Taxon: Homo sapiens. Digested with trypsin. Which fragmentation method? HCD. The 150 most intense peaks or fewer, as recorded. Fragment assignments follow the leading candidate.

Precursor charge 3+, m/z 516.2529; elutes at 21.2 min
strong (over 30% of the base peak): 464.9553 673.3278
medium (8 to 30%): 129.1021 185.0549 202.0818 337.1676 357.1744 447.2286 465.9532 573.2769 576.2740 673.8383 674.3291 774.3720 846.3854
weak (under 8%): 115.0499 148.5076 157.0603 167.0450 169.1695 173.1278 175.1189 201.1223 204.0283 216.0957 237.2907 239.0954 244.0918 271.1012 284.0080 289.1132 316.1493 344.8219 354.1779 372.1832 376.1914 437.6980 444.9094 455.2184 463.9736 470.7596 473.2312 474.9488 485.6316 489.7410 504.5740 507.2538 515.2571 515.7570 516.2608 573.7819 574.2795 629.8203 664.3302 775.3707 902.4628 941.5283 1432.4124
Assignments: y1 (175.1189), y3 (376.1914), y4 (447.2286), y5 (576.2740), y6 (673.3278), y6++ (337.1676), y7 (774.3720), y8 (902.4628), y10++ (573.2769), y11++ (629.8203), b2 (202.0818), b3 (289.1132), y9-NH3++ (507.2538), y12-H2O++ (664.3302), b2-NH3 (185.0549), b3-H2O (271.1012), int. SL-CO (173.1278), int. SL (201.1223), int. DQ-CO (216.0957), int. DQ (244.0918), int. SLD (316.1493), int. LDQ (357.1744), int. DQKT (473.2312), y10++ isotope (573.7819), y10++ 2nd isotope (574.2795), y6 isotope (674.3291), y7 isotope (775.3707)
Proposed sequence: SNSLDQKTPEANSR, probability 99%
Mods: none | Elemental formula: C61H103N21O26 | Precursor mass error: -0.9 ppm | Explained intensity: 61% | Backbone bonds with an ion: 10 of 13 | Organism: Homo sapiens | Observed mass: 1545.737 Da